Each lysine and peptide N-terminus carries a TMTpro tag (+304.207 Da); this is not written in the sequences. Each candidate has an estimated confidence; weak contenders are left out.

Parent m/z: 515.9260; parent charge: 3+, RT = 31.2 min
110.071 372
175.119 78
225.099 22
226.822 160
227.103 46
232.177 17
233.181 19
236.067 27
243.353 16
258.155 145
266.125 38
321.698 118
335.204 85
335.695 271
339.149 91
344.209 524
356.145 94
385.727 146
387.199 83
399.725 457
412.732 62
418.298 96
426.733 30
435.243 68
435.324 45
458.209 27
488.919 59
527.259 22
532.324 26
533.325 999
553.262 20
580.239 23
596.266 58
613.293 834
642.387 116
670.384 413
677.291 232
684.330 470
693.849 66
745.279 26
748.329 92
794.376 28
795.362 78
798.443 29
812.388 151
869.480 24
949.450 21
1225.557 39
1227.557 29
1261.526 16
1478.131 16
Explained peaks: immonium H = 110.071, y1+ = 175.119, int. PE = 227.103, y2-CH4SO+ = 258.155, int. HQ = 266.125, b3++ = 335.695, y5++ = 339.149, int. PEE = 356.145, y3-CH4SO+ = 387.199, b4++ = 399.725, b1+ = 418.298, b5-NH3++ = 426.733, b5++ = 435.243, b2+ = 533.325, y4+ = 580.239, y5-CH4SO+ = 613.293, a3+ = 642.387, b3+ = 670.384, y5+ = 677.291, y6-CH4SO+ = 684.330, y6+ = 748.329, b4+ = 798.443, y7-CH4SO+ = 812.388, b5+ = 869.480, y8-CH4SO+ = 949.450
Peptide candidates: {"LDHQAPEEM[Oxidation]R": "very high"}
Chemical formula: C58[13C]7H105N17[15N]2O22S
Calculated mass: 1544.7578 Da
Backbone bonds with an ion: 7 of 9
Residues the ladder does not order: E7-M9

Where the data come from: Digestion enzyme: trypsin. What were the spectra measured on? Orbitrap Fusion Lumos.